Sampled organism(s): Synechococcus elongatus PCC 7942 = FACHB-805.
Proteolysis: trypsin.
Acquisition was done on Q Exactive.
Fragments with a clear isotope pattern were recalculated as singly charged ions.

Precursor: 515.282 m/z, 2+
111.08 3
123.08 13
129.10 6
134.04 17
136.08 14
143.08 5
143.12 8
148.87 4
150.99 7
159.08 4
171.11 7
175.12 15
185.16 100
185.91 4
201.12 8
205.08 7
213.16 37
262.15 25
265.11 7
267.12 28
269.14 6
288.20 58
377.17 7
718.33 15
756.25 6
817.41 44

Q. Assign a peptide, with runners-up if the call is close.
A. VIVEDADIR - firm

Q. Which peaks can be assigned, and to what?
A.
175.12	y1
288.20	y2
718.33	y6
817.41	y7
213.16	b2
185.16	a2